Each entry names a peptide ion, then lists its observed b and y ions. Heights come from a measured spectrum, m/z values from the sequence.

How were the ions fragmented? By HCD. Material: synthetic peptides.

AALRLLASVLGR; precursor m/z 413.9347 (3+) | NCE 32
345.224 | 100.0 (y3)
549.361 | 73.5 (y10(2+))
531.325 | 59.4 (y5)
584.880 | 42.4 (y11(2+))
602.362 | 41.9 (y6)
232.140 | 35.3 (y2)
638.435 | 34.9 (b6)
444.293 | 30.1 (y4)
175.119 | 28.8 (y1)
525.351 | 28.6 (b5)
412.267 | 24.9 (b4)
796.504 | 24.4 (b8)
709.472 | 22.2 (b7)
143.081 | 11.9 (b2)
492.819 | 8.3 (y9(2+))
828.530 | 6.1 (y8)
715.446 | 5.9 (y7)
895.572 | 5.5 (b9)
263.179 | 3.5 (b5(2+))
206.637 | 2.8 (b4(2+))
533.343 | 1.7 (b11(2+))
173.116 | 1.6 (y3(2+))
319.721 | 1.5 (b6(2+))
266.166 | 1.1 (y5(2+))
256.166 | 1.0 (b3)
222.650 | 1.0 (y4(2+))

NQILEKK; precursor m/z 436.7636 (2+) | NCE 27
630.419 | 100.0 (y5)
243.109 | 65.9 (b2)
517.334 | 44.7 (y4)
275.208 | 33.7 (y2)
356.193 | 20.7 (b3)
147.113 | 14.0 (y1)
404.250 | 12.6 (y3)
379.742 | 12.2 (y6(2+))
758.477 | 6.6 (y6)
469.277 | 6.1 (b4)
598.320 | 5.5 (b5)
315.713 | 0.9 (y5(2+))

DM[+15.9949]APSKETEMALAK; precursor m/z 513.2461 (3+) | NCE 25
638.334 | 100.0 (y12(2+))
602.816 | 91.4 (y11(2+))
263.070 | 37.9 (b2)
334.107 | 18.8 (b3)
533.312 | 11.5 (y5)
662.354 | 11.0 (y6)
147.113 | 9.3 (y1)
402.271 | 5.7 (y4)
763.402 | 5.1 (y7)
218.150 | 4.7 (y2)
554.289 | 4.5 (y10(2+))
892.444 | 4.2 (y8)
438.692 | 3.4 (b8(2+))
331.234 | 3.3 (y3)
604.252 | 2.8 (b11(2+))
388.168 | 2.4 (b7(2+))
775.329 | 2.4 (b7)
382.205 | 1.9 (y7(2+))

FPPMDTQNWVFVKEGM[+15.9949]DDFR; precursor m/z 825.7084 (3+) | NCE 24
1115.998 | 100.0 (y18(2+))
245.128 | 23.2 (b2)
322.187 | 13.5 (y2)
1067.472 | 5.5 (y17(2+))
885.341 | 4.6 (y7)
944.438 | 4.1 (y15(2+))
1013.436 | 4.1 (y8)
1001.952 | 3.8 (y16(2+))
756.298 | 3.5 (y6)
1259.573 | 2.9 (y10)
1112.504 | 2.8 (y9)
1077.469 | 2.7 (b18(2+))
630.290 | 2.4 (y10(2+))
175.119 | 2.4 (y1)
829.885 | 2.3 (y13(2+))
588.249 | 1.8 (b5)
679.824 | 1.7 (y11(2+))
1164.525 | 1.5 (y19(2+))

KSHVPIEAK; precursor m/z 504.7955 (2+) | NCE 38
147.113 | 100.0 (y1)
218.150 | 65.5 (y2)
549.314 | 28.4 (b5)
662.398 | 18.5 (b6)
791.441 | 10.4 (b7)
331.703 | 9.6 (b6(2+))
862.478 | 4.6 (b8)
216.134 | 3.1 (b2)

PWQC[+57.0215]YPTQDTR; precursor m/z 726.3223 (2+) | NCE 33
717.353 | 100.0 (y6)
276.167 | 78.3 (y2)
284.139 | 75.2 (b2)
1168.505 | 72.2 (y9)
1040.447 | 71.1 (y8)
880.416 | 33.3 (y7)
412.198 | 28.2 (b3)
1354.584 | 13.2 (y10)
620.300 | 10.9 (y5)
175.119 | 10.5 (y1)
572.229 | 10.3 (b4)
584.756 | 6.1 (y9(2+))
735.292 | 5.3 (b5)
391.194 | 4.6 (y3)
519.252 | 3.7 (y4)
359.180 | 3.0 (y6(2+))

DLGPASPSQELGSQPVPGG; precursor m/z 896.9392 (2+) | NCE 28
230.114 | 100.0 (y3)
426.235 | 6.7 (y5)
541.262 | 5.4 (b6)
1095.532 | 4.6 (b11)
982.448 | 4.2 (b10)
1367.644 | 3.3 (b14)
853.405 | 2.4 (b9)
1152.553 | 2.1 (b12)
1239.585 | 1.9 (b13)
454.230 | 1.8 (b5)
1563.765 | 1.7 (b16)
698.347 | 1.6 (y8)
1252.617 | 1.6 (y13)

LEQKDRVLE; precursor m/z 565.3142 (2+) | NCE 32
887.495 | 100.0 (y7)
435.246 | 75.1 (b7(2+))
759.436 | 72.9 (y6)
631.341 | 52.1 (y5)
243.134 | 41.5 (b2)
508.772 | 26.8 (y8(2+))
444.251 | 26.1 (y7(2+))
869.484 | 25.9 (b7)
491.788 | 25.5 (b8(2+))
516.314 | 21.0 (y4)
1016.537 | 20.7 (y8)
148.060 | 20.5 (y1)
385.711 | 18.8 (b6(2+))
261.145 | 15.5 (y2)
371.193 | 9.0 (b3)
770.416 | 8.0 (b6)
982.568 | 5.5 (b8)
614.314 | 5.2 (b5)
380.222 | 5.1 (y6(2+))
499.287 | 3.1 (b4)
360.213 | 1.4 (y3)

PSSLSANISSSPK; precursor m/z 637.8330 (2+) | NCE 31
890.458 | 100.0 (y9)
1090.574 | 62.3 (y11)
1177.606 | 56.1 (y12)
185.092 | 52.9 (b2)
272.124 | 45.6 (b3)
803.426 | 42.4 (y8)
244.166 | 32.4 (y2)
505.262 | 29.8 (y5)
1003.542 | 25.9 (y10)
732.389 | 23.8 (y7)
385.208 | 15.5 (b4)
331.198 | 14.5 (y3)
618.346 | 13.3 (y6)
418.230 | 10.7 (y4)
472.240 | 7.3 (b5)
147.113 | 7.1 (y1)
657.320 | 4.5 (b7)
770.404 | 3.8 (b8)
543.277 | 3.2 (b6)
502.275 | 1.9 (y10(2+))
857.436 | 1.9 (b9)
1031.500 | 1.5 (b11)
944.468 | 1.3 (b10)
545.791 | 1.0 (y11(2+))

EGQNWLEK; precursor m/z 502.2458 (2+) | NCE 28
389.239 | 100.0 (y3)
689.362 | 90.7 (y5)
147.113 | 89.0 (y1)
276.155 | 87.6 (y2)
575.319 | 78.8 (y4)
874.442 | 16.2 (y7)
817.420 | 14.9 (y6)
409.214 | 9.2 (y6(2+))
315.130 | 6.4 (b3)
187.071 | 4.2 (b2)
437.725 | 3.9 (y7(2+))
857.379 | 2.1 (b7)
615.252 | 1.3 (b5)

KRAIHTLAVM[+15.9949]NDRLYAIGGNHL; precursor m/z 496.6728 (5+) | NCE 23
497.245 | 100.0 (y13(3+))
497.247 | 100.0 (y5)
624.009 | 37.3 (b16(3+))
600.330 | 12.8 (b15(3+))
545.975 | 7.0 (b14(3+))
305.669 | 2.6 (y6(2+))
610.331 | 2.6 (y6)
132.102 | 2.5 (y1)
249.127 | 2.4 (y5(2+))
446.280 | 2.2 (b8(2+))
440.225 | 2.0 (y4)
269.161 | 1.9 (y2)
818.459 | 1.8 (b14(2+))
495.814 | 1.7 (b9(2+))
410.761 | 1.3 (b7(2+))
508.281 | 1.1 (b13(3+))
935.509 | 1.1 (b16(2+))
899.991 | 1.0 (b15(2+))
383.204 | 1.0 (y3)
379.890 | 0.8 (b10(3+))
671.847 | 0.8 (y12(2+))
220.616 | 0.5 (y4(2+))
569.332 | 0.5 (b10(2+))
745.364 | 0.4 (y13(2+))
681.368 | 0.3 (y7)
303.695 | 0.3 (b5(2+))
354.219 | 0.3 (b6(2+))

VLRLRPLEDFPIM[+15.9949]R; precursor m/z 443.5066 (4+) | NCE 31
546.830 | 100.0 (b9(2+))
620.364 | 22.9 (b10(2+))
532.291 | 10.8 (y4)
266.649 | 9.3 (y4(2+))
435.238 | 8.0 (y3)
322.154 | 7.9 (y2)
489.316 | 4.7 (b8(2+))
175.119 | 2.2 (y1)
424.795 | 1.6 (b7(2+))
319.727 | 0.7 (b5(2+))
369.261 | 0.4 (b3)
213.160 | 0.3 (b2)
364.889 | 0.3 (b9(3+))
340.183 | 0.3 (y5(2+))
638.446 | 0.3 (b5)
520.289 | 0.2 (y12(3+))
326.547 | 0.2 (b8(3+))
668.890 | 0.2 (b11(2+))
482.345 | 0.1 (b4)
368.253 | 0.1 (b6(2+))

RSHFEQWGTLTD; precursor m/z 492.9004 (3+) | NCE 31
134.045 | 100.0 (y1)
514.738 | 99.9 (b8(2+))
235.092 | 93.6 (y2)
785.369 | 90.1 (b6)
393.188 | 72.6 (b6(2+))
381.199 | 49.2 (b3)
657.310 | 46.4 (b5)
486.228 | 36.9 (b7(2+))
565.262 | 34.6 (b9(2+))
1129.517 | 22.4 (b9)
329.159 | 21.1 (b5(2+))
528.268 | 16.1 (b4)